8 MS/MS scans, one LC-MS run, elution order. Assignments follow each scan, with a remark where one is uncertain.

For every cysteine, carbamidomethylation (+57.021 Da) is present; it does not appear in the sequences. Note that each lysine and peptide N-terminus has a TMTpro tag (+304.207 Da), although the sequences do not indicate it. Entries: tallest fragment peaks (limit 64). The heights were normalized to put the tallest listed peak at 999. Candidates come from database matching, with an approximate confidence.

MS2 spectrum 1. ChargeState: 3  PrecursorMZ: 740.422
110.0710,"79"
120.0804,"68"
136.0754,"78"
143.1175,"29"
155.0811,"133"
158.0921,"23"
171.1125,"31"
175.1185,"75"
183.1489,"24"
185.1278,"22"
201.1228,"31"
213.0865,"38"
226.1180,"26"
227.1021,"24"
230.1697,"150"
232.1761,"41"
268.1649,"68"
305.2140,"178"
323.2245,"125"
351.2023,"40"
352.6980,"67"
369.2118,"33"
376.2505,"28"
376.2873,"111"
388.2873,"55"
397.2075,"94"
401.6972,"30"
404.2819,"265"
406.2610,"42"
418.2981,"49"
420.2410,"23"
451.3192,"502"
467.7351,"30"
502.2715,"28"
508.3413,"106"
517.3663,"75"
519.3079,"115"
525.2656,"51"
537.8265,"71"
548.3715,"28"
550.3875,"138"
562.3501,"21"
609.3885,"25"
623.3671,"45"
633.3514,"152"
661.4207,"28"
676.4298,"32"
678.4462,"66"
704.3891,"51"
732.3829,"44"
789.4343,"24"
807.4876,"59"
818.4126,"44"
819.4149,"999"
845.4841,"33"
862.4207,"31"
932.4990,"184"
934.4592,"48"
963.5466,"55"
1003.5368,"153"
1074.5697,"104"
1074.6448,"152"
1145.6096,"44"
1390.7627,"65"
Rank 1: VDNADLAAAPGLEQVK - 99%
Peak labels:
143.1175	internal GL-CO
155.0811	internal PG
171.1125	internal GL
185.1278	internal LA
226.1180	internal APG
268.1649	internal PGL
305.2140	tag ion
376.2873	a1
397.2075	internal PGLE
404.2819	b1
451.3192	y1
519.3079	b2
525.2656	internal PGLEQ
537.8265	y7^2
550.3875	y2
633.3514	b3
661.4207	y3-NH3
678.4462	y3
704.3891	b4
807.4876	y4
819.4149	b5
932.4990	b6
1003.5368	b7
1074.5697	b8
1074.6448	y7
1145.6096	b9

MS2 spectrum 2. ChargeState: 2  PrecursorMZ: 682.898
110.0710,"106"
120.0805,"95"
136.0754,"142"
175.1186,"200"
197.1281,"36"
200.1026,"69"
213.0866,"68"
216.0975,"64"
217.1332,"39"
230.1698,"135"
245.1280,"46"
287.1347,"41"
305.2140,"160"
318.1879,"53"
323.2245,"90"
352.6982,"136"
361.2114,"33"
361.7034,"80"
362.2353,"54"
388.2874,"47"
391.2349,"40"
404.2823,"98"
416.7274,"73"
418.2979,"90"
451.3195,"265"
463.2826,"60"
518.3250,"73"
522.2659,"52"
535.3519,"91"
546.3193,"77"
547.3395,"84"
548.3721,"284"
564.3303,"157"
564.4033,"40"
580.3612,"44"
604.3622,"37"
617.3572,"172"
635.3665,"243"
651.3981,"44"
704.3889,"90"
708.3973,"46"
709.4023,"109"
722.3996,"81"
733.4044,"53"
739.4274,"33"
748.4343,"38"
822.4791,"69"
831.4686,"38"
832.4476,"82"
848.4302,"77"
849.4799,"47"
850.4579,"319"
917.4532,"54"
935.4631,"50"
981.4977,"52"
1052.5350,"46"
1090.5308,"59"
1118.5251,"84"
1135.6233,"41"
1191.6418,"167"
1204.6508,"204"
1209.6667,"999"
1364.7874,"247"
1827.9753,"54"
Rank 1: GCILTLVER - 90%
Peak labels:
175.1186	y1
287.1347	y2-NH3
305.2140	tag ion
362.2353	b1
522.2659	b2
617.3572	y5
748.4343	b4
831.4686	b5-H2O
849.4799	b5
1364.7874	p

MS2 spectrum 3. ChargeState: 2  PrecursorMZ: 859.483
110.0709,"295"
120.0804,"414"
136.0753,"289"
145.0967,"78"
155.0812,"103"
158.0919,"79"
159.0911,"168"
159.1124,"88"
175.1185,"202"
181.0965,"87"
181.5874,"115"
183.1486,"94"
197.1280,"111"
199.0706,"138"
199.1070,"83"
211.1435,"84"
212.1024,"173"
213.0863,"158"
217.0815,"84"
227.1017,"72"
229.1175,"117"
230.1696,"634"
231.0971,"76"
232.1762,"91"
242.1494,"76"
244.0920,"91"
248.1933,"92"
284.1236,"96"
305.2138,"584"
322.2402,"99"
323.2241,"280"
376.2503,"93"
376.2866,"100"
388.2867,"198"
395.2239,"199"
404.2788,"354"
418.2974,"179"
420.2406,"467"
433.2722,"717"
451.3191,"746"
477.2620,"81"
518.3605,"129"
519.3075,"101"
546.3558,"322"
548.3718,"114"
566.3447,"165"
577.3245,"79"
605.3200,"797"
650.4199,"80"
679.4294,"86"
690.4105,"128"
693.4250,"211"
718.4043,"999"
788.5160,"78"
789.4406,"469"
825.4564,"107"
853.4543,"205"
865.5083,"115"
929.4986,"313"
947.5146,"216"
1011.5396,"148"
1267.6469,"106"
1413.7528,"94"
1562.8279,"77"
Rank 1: QLFCWIDK - 50% or QLFCWLDK - 50%
These differ only by I and L, which have the same mass.
Peak labels under the best match:
120.0804	imm F
159.0911	imm W
305.2138	tag ion
433.2722	b1
451.3191	y1
518.3605	a2
546.3558	b2
566.3447	y2
679.4294	y3
693.4250	b3
825.4564	a4
853.4543	b4
865.5083	y4
1267.6469	b7

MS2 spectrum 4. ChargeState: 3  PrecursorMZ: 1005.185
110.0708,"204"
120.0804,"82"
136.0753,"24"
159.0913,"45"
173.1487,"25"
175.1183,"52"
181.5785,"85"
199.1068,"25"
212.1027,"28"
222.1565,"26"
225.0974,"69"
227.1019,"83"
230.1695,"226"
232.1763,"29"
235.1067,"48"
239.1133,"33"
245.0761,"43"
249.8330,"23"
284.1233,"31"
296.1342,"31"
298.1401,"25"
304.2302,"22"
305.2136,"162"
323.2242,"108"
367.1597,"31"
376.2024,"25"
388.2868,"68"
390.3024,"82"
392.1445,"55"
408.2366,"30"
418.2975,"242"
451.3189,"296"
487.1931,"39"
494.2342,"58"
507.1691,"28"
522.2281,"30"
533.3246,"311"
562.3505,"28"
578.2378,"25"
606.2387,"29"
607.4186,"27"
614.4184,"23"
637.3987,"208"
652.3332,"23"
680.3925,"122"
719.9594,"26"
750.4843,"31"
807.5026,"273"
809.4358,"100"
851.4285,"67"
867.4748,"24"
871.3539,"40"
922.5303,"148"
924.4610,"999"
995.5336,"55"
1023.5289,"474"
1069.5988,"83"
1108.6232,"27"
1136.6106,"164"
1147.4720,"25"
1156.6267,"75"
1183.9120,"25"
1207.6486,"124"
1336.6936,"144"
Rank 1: IDFEDVIAEPEGTHSFDGIWK - 99%
Peak labels:
110.0708	imm H
120.0804	imm F
159.0913	imm W
199.1068	internal EP-CO
225.0974	internal HS
227.1019	internal EP
235.1067	internal SF
239.1133	internal TH
245.0761	internal ED
284.1233	internal PEG
296.1342	internal GTH
298.1401	internal AEP
305.2136	tag ion
390.3024	a1
392.1445	internal DFE
418.2975	b1
451.3189	y1
487.1931	internal HSFD
507.1691	internal DFED
522.2281	internal PEGTH
533.3246	b2
637.3987	y2
680.3925	b3
750.4843	y3
807.5026	y4
809.4358	b4
922.5303	y5
924.4610	b5
995.5336	a6
1023.5289	b6
1069.5988	y6
1108.6232	a7
1136.6106	b7
1156.6267	y7
1207.6486	b8
1336.6936	b9

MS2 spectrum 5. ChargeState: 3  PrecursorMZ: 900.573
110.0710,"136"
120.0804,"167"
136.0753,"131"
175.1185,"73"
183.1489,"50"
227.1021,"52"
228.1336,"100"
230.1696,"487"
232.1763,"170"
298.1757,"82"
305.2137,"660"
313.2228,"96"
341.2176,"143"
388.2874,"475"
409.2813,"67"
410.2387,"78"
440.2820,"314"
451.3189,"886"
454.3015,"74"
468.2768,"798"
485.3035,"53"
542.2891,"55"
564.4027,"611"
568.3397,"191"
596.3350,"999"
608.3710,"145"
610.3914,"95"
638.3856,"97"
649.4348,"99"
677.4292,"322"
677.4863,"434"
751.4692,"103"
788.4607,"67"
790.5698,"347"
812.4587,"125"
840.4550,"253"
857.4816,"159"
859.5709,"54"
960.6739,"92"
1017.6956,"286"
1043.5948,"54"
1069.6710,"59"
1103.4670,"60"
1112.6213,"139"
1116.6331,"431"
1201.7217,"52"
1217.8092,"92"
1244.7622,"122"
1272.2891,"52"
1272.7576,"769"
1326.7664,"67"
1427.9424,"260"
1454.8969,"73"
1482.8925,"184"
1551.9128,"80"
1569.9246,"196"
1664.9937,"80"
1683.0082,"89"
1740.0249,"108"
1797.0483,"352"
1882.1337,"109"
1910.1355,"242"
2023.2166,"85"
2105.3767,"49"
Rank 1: YQPFKPLSIGGIIILK - 99%
Peak labels:
120.0804	imm F
136.0753	imm Y
228.1336	internal IGG
298.1757	internal PLS
305.2137	tag ion
341.2176	internal IGGI
440.2820	a1
451.3189	y1
468.2768	b1
564.4027	y2
568.3397	a2
596.3350	b2
677.4292	internal PFK
677.4863	y3
790.5698	y4
812.4587	a4
840.4550	b4
960.6739	y6
1017.6956	y7
1217.8092	y9
1244.7622	a5
1272.7576	b5
1427.9424	y11
1454.8969	a7
1482.8925	b7
1551.9128	b8-H2O
1569.9246	b8
1664.9937	b9-H2O
1683.0082	b9
1740.0249	b10
1797.0483	b11
1882.1337	a12
1910.1355	b12
2023.2166	b13

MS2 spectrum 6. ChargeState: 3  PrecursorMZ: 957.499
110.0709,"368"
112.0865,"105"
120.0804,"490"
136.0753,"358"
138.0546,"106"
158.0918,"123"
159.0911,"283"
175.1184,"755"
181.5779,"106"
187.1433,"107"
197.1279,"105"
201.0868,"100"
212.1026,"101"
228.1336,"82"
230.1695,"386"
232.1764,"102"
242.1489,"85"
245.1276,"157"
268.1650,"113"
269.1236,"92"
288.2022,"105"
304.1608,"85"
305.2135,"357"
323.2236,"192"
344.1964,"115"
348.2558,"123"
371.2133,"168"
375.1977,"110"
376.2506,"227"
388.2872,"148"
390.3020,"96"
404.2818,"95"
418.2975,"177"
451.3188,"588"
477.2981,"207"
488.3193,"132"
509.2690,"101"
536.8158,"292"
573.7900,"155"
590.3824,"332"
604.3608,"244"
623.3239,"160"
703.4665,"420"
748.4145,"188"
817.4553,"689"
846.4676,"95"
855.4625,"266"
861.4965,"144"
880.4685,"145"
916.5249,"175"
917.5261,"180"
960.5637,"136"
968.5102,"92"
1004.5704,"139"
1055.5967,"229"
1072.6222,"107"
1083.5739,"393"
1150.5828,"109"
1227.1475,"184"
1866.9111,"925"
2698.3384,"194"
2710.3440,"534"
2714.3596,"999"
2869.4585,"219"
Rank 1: ATILWDNAFSEMDRVPFVVAER - 99%
Peak labels:
112.0865	imm R-NH3
120.0804	imm F
158.0918	y1-NH3
159.0911	imm W
175.1184	y1
304.1608	y2
305.2135	tag ion
344.1964	internal VPF
348.2558	a1
375.1977	y3
376.2506	b1
477.2981	b2
536.8158	y9^2
590.3824	b3
703.4665	b4
817.4553	y7
916.5249	y8
917.5261	y8+i
1004.5704	b6
1055.5967	y9-NH3
1072.6222	y9
1866.9111	y16

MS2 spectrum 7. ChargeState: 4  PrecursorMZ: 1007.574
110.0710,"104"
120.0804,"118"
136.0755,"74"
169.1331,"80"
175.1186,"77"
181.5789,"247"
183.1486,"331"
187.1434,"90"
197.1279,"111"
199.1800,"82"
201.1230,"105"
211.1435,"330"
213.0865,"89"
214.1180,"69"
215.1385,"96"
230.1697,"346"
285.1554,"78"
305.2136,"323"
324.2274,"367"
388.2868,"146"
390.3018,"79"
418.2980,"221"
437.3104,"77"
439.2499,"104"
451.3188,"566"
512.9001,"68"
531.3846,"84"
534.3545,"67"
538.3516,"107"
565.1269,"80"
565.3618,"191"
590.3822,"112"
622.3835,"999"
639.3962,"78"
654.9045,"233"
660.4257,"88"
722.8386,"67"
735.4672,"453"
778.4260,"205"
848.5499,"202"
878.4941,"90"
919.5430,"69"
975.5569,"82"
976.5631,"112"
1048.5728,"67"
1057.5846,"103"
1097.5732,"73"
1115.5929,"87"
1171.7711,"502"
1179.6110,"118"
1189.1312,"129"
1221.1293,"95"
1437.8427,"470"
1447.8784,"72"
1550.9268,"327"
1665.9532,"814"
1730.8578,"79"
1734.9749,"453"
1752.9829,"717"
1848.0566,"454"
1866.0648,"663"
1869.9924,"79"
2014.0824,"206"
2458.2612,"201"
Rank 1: LLESKEELDSLM[+15.9949]TDETIANVPILILGNK - 99%
Peak labels:
169.1331	internal VP-CO
183.1486	internal PI-CO
187.1434	internal TI-CO
197.1279	internal VP
201.1230	internal SL
211.1435	internal PI
214.1180	internal NV
215.1385	internal TI
285.1554	internal ANV
305.2136	tag ion
324.2274	internal PIL
390.3018	a1
418.2980	b1
437.3104	internal PILI
451.3188	y1
531.3846	b2
565.3618	y2
590.3822	b5^2
622.3835	y3
654.9045	b6^2
660.4257	b3
735.4672	y4
778.4260	internal ESKE
848.5499	y5
1048.5728	b13-H2O^2
1057.5846	b13^2
1171.7711	y8
1179.6110	b15^2
1221.1293	b16-H2O^2
1437.8427	b7
1550.9268	b8
1665.9532	b9
1734.9749	b10-H2O
1752.9829	b10
1848.0566	b11-H2O
1866.0648	b11

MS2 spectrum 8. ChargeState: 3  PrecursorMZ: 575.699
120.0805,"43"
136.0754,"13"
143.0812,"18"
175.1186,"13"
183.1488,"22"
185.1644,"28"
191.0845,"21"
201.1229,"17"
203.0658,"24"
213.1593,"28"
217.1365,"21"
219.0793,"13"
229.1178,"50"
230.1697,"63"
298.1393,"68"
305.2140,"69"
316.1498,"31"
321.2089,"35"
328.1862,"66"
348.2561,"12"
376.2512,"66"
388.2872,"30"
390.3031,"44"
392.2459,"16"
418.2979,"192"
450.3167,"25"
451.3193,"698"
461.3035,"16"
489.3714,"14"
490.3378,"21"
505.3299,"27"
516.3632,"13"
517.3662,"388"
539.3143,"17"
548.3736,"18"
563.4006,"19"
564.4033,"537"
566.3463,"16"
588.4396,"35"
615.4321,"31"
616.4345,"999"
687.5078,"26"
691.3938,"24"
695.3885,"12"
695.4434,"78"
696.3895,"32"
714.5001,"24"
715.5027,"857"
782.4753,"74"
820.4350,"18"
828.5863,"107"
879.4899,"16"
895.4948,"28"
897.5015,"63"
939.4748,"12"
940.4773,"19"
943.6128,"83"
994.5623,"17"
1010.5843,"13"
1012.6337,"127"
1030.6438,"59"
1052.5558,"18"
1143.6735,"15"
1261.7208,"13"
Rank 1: IVVVLDSMIK - 99%
Peak labels:
185.1644	internal VL-CO
191.0845	internal SM-CO
201.1229	internal LD-CO
203.0658	internal DS
213.1593	internal VL
219.0793	internal SM
229.1178	internal LD
298.1393	internal LDS-H2O
305.2140	tag ion
316.1498	internal LDS
328.1862	internal VLD
390.3031	a1
418.2979	b1
451.3193	y1
489.3714	a2
517.3662	b2
564.4033	y2
588.4396	a3
616.4345	b3
687.5078	a4
695.4434	y3
715.5027	b4
782.4753	y4
828.5863	b5
879.4899	y5-H2O
897.5015	y5
943.6128	b6
1010.5843	y6
1012.6337	b7-H2O
1030.6438	b7
1143.6735	b8-H2O

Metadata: Origin (species): Mus musculus. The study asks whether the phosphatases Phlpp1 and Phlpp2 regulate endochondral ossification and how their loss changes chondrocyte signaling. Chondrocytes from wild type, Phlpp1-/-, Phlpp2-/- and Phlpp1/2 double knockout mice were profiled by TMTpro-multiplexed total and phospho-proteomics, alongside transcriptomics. The sample: material: chondrocytes; extract: total protein (unenriched); fraction: 10. Digestion: trypsin. Acquisition was done on Orbitrap Fusion Lumos.